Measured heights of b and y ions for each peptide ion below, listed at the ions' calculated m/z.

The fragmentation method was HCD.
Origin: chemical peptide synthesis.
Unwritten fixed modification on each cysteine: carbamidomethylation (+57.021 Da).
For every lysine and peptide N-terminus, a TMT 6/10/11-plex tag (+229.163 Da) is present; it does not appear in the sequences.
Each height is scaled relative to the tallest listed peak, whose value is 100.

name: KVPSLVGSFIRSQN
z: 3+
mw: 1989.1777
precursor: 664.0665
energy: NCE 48
mass_to_charge: [133.061,261.119,294.218,343.752,392.278,435.794,492.336,504.252,541.871,570.381,587.428,613.897,617.337,686.497,764.405,851.437,870.581,908.458,983.665,1007.527,1120.611,1207.643,1304.696,1403.764]
i: [6,3,100,53,8,94,49,6,18,36,58,24,6,21,4,3,7,15,3,8,3,3,8,3]
ion: ["y1+","y2+","b1++","b2++","b3++","b4++","b5++","y4+","b6++","b7++","b1+","b8++","y5+","b2+","y6+","y7+","b4+","y8+","b5+","y9+","y10+","y11+","y12+","y13+"]

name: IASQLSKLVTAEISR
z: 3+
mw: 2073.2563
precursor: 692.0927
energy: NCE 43
mass_to_charge: [175.119,262.151,343.254,375.235,414.291,501.323,504.278,575.315,593.882,623.390,629.382,650.424,666.906,676.362,699.958,723.448,742.466,750.482,775.431,786.000,787.477,829.498,830.993,850.522,866.512,888.515,907.064,950.580,1245.773,1332.805]
i: [100,18,86,58,49,26,8,15,65,8,38,40,14,28,25,11,18,22,20,12,5,11,14,25,29,18,3,12,3,5]
ion: ["y1+","y2+","b1+","y3+","b2+","b3+","y4+","y5+","b7++","y9++","b4+","b8++","y10++","y6+","b9++","y11++","b5+","b10++","y7+","b11++","y12++","b6+","y13++","b12++","y14++","y8+","b13++","b14++","y9+","y10+"]

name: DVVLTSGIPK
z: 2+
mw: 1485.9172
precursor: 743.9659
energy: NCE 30
mass_to_charge: [345.197,376.276,444.266,473.328,543.334,586.413,643.434,656.418,730.466,757.466,831.514,844.498,901.519,944.598,1014.603,1043.666,1142.735]
i: [20,5,22,100,31,4,12,22,16,14,17,6,14,13,26,7,4]
ion: ["b1+","y1+","b2+","y2+","b3+","y3+","y4+","b4+","y5+","b5+","y6+","b6+","b7+","y7+","b8+","y8+","y9+"]

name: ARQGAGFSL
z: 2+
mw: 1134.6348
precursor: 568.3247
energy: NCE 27
mass_to_charge: [132.102,219.134,301.207,321.698,357.216,366.202,385.727,457.308,459.261,494.261,502.777,585.367,679.341,770.447,835.442,917.515,1004.547]
i: [9,55,3,5,9,7,11,8,51,14,100,3,5,5,4,17,3]
ion: ["y1+","y2+","b1+","b4++","b5++","y3+","b6++","b2+","b7++","y5+","b8++","b3+","y7+","b6+","y8+","b7+","b8+"]